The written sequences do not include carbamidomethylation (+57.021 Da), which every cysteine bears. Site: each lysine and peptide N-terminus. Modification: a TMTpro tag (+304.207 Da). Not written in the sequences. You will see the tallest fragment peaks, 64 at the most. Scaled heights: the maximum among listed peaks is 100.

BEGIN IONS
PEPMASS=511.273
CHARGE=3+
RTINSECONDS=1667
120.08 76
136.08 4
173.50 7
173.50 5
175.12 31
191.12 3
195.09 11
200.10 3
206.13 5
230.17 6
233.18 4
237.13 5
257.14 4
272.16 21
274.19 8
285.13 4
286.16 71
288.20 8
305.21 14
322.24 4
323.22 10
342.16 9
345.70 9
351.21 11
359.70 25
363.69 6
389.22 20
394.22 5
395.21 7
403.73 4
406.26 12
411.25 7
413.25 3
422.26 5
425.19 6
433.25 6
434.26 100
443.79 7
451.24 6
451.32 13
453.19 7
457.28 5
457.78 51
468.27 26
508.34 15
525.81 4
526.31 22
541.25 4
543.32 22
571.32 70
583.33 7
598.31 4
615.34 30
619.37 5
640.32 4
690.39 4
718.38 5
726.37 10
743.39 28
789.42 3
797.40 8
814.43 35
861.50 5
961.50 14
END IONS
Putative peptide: EHFAQFGHVR
Reliability: firm, 99%
Molecular formula: C64[13C]7H103N19[15N]2O17
Monoisotopic mass: 1530.8016 Da
Explained intensity: 70%
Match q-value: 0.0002
Residues the ladder does not order: none
Peaks accounted for: 175.12 is y1 +R, 274.19 is y2 +V, 411.25 is y3 +H, 206.13 is y3²⁺, 468.27 is y4 +G, 615.34 is y5 +F, 743.39 is y6 +Q, 814.43 is y7 +A, 961.50 is y8 +F, 434.26 is b1 +E, 571.32 is b2 +H, 286.16 is b2²⁺, 718.38 is b3 +F, 359.70 is b3²⁺, 789.42 is b4 +A, 395.21 is b4²⁺, 394.22 is y3-NH3, 451.24 is y4-NH3, 598.31 is y5-NH3, 726.37 is y6-NH3, 363.69 is y6-NH3²⁺, 797.40 is y7-NH3, 406.26 is a1, 543.32 is a2, 690.39 is a3, 195.09 is internal GH, 200.10 is internal AQ, 237.13 is internal HV, 257.14 is internal HF-CO, 285.13 is internal HF, 342.16 is internal FGH, 120.08 is imm. F, 305.21 is intact tag

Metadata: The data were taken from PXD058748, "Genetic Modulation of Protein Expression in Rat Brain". The origin of the sample is Rattus norvegicus. The sample: material: whole brain. Proteolysis was carried out with trypsin. MS2 spectra: HCD, acquired on Orbitrap Fusion.